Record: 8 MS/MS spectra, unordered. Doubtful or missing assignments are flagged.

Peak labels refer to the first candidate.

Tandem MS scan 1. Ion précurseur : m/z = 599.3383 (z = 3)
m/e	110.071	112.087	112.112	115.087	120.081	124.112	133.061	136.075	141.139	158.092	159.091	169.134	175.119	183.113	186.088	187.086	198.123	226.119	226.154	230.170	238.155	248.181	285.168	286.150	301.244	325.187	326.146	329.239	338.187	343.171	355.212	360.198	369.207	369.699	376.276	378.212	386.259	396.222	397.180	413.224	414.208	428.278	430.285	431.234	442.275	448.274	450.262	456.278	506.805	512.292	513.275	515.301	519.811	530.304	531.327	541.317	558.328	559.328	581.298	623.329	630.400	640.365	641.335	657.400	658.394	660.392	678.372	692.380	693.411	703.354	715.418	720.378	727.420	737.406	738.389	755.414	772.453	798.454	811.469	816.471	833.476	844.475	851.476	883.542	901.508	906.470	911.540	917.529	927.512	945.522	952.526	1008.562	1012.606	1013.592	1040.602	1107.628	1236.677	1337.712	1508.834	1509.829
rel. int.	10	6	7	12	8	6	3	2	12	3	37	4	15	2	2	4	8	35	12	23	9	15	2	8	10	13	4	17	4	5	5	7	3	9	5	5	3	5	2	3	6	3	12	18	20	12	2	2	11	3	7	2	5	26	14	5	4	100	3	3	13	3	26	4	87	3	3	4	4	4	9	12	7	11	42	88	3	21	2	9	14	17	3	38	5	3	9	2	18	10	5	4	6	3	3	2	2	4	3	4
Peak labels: none made
ID: no reliable match

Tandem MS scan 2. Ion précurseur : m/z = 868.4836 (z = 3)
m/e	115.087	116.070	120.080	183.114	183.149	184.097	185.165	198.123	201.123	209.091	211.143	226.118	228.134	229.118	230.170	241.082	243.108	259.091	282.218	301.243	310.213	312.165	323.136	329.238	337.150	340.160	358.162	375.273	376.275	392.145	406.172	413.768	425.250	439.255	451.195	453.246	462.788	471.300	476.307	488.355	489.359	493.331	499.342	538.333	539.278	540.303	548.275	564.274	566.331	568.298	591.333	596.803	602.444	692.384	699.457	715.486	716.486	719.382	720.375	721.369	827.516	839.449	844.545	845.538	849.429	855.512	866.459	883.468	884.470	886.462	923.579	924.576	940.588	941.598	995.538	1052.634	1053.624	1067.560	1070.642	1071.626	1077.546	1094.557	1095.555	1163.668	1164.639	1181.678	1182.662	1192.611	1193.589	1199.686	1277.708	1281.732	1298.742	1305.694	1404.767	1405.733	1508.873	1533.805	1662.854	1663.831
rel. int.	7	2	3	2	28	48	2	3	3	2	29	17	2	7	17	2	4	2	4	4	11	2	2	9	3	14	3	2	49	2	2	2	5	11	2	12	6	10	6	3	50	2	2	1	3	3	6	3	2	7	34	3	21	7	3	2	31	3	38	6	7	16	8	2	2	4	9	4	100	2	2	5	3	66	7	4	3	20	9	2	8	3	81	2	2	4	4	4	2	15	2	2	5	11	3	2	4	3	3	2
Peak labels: 120.080 [F immonium]; 183.149 [int(PL-CO)]; 198.123 [int(PQ-CO)]; 201.123 [int(VE-CO)]; 211.143 [int(PL)]; 226.118 [int(PQ)]; 228.134 [int(NL)]; 229.118 [int(VE)]; 230.170 [intact tag]; 241.082 [int(EE-H2O)]; 243.108 [int(QN)]; 259.091 [int(EE)]; 301.243 [a1]; 310.213 [int(PLV)]; 329.238 [b1]; 340.160 [int(PQN)]; 358.162 [int(VEE)]; 376.275 [y1]; 392.145 [int(FDE)]; 439.255 [int(K[Succinyl]PL)]; 453.246 [int(PQNL)]; 462.788 [y6-NH3++]; 471.300 [y6++]; 476.307 [b2]; 489.359 [y2]; 539.278 [b6-H2O++]; 548.275 [b6++]; 566.331 [int(PQNLI)]; 568.298 [int(PLVEE)]; 591.333 [b3]; 596.803 [b7++]; 602.444 [y3]; 692.384 [a4]; 699.457 [y4-NH3]; 716.486 [y4]; 720.375 [b4]; 827.516 [y5-NH3]; 844.545 [y5]; 849.429 [b5-H2O]; 924.576 [y6-NH3]; 941.598 [y6]; 1052.634 [y7-H2O]; 1053.624 [y7-NH3]; 1067.560 [a6]; 1070.642 [y7]; 1077.546 [b6-H2O]; 1095.555 [b6]; 1181.678 [y8-H2O]; 1182.662 [y8-NH3]; 1192.611 [b7]; 1199.686 [y8]; 1281.732 [y9-NH3]; 1298.742 [y9]; 1305.694 [b8]; 1404.767 [b9]; 1508.873 [y11]; 1533.805 [b10]; 1662.854 [b11]
ID: [TMT6plex]-VFDEFK[Succinyl]PLVEEPQNLIK[TMT6plex]
Confidence: 90%
PTMs: a TMT 6/10/11-plex tag on the N-terminus, succinylation on K6 and a TMT 6/10/11-plex tag on K17
Elemental formula: C116[13C]8H193N23[15N]2O35
Mass error: -0.4 ppm
Bonds covered: 15 of 16

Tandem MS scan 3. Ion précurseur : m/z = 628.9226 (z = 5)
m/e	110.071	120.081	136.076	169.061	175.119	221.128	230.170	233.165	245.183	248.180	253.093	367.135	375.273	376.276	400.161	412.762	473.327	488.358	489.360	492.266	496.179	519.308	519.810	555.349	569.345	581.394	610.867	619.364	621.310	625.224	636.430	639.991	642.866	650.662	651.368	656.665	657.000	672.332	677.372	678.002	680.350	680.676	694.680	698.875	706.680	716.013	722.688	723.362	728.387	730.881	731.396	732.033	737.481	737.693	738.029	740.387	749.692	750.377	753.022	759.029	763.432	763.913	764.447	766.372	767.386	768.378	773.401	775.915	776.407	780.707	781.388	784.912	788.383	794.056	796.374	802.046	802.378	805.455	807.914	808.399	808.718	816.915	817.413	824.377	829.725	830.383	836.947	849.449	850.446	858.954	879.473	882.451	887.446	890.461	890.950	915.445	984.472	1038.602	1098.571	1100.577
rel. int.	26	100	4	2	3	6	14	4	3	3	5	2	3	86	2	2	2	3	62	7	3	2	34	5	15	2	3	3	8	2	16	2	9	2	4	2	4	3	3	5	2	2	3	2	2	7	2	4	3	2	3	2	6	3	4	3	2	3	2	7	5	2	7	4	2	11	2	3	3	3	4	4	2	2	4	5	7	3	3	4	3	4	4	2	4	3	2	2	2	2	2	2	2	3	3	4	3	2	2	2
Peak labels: 110.071 [H immonium]; 120.081 [F immonium]; 230.170 [intact tag]; 245.183 [y2++]; 253.093 [int(HD)]; 367.135 [int(HDN)]; 376.276 [y1]; 400.161 [int(FHD)]; 412.762 [b5++]; 489.360 [y2]; 496.179 [int(HDNE)]; 519.810 [b7++]; 569.345 [b8++]; 581.394 [b3-NH3]; 636.430 [y3]; 672.332 [y9-H2O++]; 678.002 [b15+++]; 716.013 [b16+++]; 730.881 [b10++]; 737.481 [y4]; 759.029 [b17+++]; 781.388 [b11++]; 802.046 [b18+++]; 802.378 [b18+++ isotope]; 807.914 [b12-H2O++]; 808.399 [b12-NH3++]; 816.915 [b12++]; 817.413 [b12++ isotope]; 890.461 [b13++]; 1038.602 [b7]
ID: [TMT6plex]-LVRPEVDVM[Dioxidation]C[Carbamidomethyl]TAFHDNEETFLK[TMT6plex]
Confidence: 90%
PTMs: a TMT 6/10/11-plex tag on the N-terminus, dioxidation on M9, carbamidomethylation on C10 and a TMT 6/10/11-plex tag on K22
Elemental formula: C132[13C]8H220N32[15N]2O43S2
Mass error: +1.3 ppm
Bonds covered: 14 of 21

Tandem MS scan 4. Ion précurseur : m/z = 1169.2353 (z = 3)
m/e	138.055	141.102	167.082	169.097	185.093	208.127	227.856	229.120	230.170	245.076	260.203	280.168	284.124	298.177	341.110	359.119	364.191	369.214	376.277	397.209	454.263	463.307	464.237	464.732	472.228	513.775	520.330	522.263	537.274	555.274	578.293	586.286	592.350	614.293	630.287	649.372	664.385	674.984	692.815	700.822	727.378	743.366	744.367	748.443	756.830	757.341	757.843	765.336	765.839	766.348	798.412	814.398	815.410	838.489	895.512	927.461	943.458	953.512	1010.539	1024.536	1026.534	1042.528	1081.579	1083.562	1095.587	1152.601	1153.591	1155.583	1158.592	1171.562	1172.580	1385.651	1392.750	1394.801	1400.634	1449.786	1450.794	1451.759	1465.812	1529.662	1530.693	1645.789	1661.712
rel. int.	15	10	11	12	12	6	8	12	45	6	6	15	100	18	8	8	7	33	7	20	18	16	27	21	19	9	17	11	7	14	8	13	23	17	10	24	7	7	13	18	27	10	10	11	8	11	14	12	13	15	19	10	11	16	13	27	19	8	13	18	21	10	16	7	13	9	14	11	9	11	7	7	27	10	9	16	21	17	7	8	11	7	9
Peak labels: 230.170 [intact tag]; 280.168 [int(LPS-H2O)]; 284.124 [int(PAD)]; 298.177 [int(LPS)]; 341.110 [int(END-H2O)]; 359.119 [int(END)]; 364.191 [b4++]; 369.214 [int(PSLA)]; 376.277 [y1]; 397.209 [int(PADL)]; 454.263 [b2]; 463.307 [y2]; 464.237 [b6++]; 513.775 [b7++]; 578.293 [b8++]; 586.286 [a3]; 614.293 [b3]; 649.372 [y3]; 692.815 [b10++]; 727.378 [b4]; 748.443 [y4]; 757.341 [b11++]; 757.843 [b11++ isotope]; 798.412 [b5]; 895.512 [y5]; 927.461 [b6]; 1010.539 [y6]; 1026.534 [b7]; 1081.579 [y7]; 1152.601 [y8]; 1155.583 [b8]; 1449.786 [y11]; 1450.794 [y11 isotope]
ID: [TMT6plex]-SHC[Carbamidomethyl]IAEVENDEM[Oxidation]PADLPSLAADFVE[Carbamidomethyl]SK[TMT6plex]
Confidence: 55%
Other candidates: [TMT6plex]-SHC[Carbamidomethyl]IAEVENDEMP[Oxidation]ADLPSLAADFVE[Carbamidomethyl]SK[TMT6plex] [15%]
Localization is not certain.

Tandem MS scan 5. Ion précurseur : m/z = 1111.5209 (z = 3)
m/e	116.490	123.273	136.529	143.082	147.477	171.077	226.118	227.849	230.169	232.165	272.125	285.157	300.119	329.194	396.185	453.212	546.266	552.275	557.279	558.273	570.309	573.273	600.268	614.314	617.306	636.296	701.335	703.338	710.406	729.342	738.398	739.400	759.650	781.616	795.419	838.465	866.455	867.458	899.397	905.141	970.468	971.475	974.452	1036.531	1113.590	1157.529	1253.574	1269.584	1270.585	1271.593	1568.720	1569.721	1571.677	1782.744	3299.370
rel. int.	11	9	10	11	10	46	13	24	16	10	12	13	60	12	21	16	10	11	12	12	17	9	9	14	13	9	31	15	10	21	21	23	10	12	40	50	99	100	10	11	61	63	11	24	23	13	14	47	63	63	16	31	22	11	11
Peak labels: 226.118 [int(GPA)]; 230.169 [intact tag]; 300.119 [int(P[Oxidation]GE)]; 329.194 [y3]; 396.185 [int(P[Oxidation]GPQ)]; 453.212 [int(P[Oxidation]GPQG)]; 557.279 [y5]; 570.309 [b4]; 614.314 [y6]; 701.335 [y7]; 710.406 [a6]; 738.398 [b6]; 795.419 [b7]; 838.465 [a8]; 866.455 [b8]; 867.458 [b8 isotope]; 970.468 [y10]; 971.475 [y10 isotope]; 1036.531 [b10]; 1269.584 [y13]; 1270.585 [y13 isotope]; 1271.593 [y13 2nd isotope]; 1568.720 [y16]
ID: [TMT6plex]-GP[Oxidation]P[Oxidation]GPAGAP[Oxidation]GPQGFQGNP[Oxidation]GEP[Oxidation]GEP[Oxidation]GVSGPMGPR
Confidence: 35%

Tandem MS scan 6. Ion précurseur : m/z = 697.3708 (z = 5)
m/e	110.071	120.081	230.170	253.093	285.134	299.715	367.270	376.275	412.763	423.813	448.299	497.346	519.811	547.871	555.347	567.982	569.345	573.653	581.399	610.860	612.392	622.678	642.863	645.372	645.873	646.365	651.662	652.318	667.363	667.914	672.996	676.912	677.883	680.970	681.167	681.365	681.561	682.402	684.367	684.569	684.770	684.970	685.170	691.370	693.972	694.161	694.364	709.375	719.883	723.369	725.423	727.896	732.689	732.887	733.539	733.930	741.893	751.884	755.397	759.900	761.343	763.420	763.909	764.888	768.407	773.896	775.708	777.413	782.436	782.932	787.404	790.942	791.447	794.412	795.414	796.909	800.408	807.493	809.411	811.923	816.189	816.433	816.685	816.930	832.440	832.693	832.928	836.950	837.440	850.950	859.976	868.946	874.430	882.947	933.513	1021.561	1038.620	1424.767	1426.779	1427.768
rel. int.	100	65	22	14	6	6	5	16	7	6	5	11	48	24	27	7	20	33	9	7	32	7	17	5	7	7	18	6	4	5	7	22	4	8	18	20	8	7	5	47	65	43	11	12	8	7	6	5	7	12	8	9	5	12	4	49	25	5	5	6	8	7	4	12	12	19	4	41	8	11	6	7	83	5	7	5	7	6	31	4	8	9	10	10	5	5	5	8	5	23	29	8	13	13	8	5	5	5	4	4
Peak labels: none made
ID: none found

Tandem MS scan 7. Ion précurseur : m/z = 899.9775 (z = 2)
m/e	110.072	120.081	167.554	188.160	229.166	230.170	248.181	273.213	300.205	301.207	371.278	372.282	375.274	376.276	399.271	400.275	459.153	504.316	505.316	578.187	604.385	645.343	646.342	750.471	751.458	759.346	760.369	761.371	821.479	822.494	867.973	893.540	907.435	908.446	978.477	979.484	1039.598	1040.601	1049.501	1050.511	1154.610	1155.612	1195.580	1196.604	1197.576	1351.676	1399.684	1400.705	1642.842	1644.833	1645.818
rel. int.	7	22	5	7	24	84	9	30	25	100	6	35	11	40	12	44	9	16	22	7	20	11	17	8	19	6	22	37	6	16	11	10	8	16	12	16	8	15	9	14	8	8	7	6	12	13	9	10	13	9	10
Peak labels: 120.081 [F immonium]; 230.170 [intact tag]; 273.213 [a1]; 301.207 [b1]; 372.282 [a2]; 376.276 [y1]; 400.275 [b2]; 459.153 [int(VM[Oxidation]D[Dehydrated]D)]; 505.316 [y2]; 604.385 [y3]; 751.458 [y4]; 759.346 [b5]; 822.494 [y5]; 867.973 [p-CH4SO++]; 893.540 [y6]; 1040.601 [y7]; 1155.612 [y8]; 1195.580 [b9]; 1399.684 [y10]
ID: [TMT6plex]-AVM[Oxidation]D[Dehydrated]DFAAFVEK[TMT6plex]
Confidence: 75%
Other candidates: [TMT6plex]-AVM[Oxidation]DD[Dehydrated]FAAFVEK[TMT6plex] [15%]
Localization is not certain.

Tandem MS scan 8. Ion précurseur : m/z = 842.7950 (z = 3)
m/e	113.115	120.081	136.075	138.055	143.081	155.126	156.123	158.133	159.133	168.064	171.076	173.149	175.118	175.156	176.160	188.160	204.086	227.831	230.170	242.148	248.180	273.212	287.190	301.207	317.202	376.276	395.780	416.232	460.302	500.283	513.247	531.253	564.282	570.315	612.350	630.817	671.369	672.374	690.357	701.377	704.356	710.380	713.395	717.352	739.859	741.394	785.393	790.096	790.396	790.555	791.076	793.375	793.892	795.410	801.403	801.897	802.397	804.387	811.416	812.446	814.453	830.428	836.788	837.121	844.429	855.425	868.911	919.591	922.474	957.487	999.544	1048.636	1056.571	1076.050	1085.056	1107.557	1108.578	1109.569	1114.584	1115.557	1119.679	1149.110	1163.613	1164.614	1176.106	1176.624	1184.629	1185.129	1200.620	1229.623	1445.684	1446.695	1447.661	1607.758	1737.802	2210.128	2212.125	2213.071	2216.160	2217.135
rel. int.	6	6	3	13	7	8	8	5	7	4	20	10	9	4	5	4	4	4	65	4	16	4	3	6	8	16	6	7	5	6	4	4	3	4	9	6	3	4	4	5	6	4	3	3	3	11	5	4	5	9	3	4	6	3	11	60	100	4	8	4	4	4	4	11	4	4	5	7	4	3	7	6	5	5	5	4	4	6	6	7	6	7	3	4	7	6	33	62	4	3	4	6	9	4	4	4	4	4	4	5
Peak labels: 120.081 [F immonium]; 230.170 [intact tag]; 273.212 [a1]; 301.207 [b1]; 376.276 [y1]; 395.780 [y3++]; 416.232 [b2]; 460.302 [y4++]; 500.283 [b5++]; 513.247 [b3-H2O]; 531.253 [b3]; 630.817 [b7++]; 704.356 [b8++]; 739.859 [b9++]; 790.555 [y3]; 804.387 [b10++]; 811.416 [y10-NH3++]; 836.788 [p-H2O+++]; 837.121 [p-NH3+++]; 868.911 [b11++]; 919.591 [y4]; 999.544 [b5]; 1048.636 [y5]; 1076.050 [b13++]; 1119.679 [y6]; 1607.758 [b10]
ID: [TMT6plex]-ADDK[TMT6plex]E[Dehydrated]TC[Carbamidomethyl]FAEEGK[TMT6plex]K[TMT6plex]
Confidence: 60%
Other candidates: [TMT6plex]-ADD[Dehydrated]K[TMT6plex]ETC[Carbamidomethyl]FAEEGK[TMT6plex]K[TMT6plex] [25%]
Localization is not certain.

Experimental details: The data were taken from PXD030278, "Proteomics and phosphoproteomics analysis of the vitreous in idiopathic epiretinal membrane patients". Taxonomy: Homo sapiens. Sample conditions: material: vitreous humor. Enzyme: trypsin. Instrument: Orbitrap Exploris 480; fragmentation: HCD.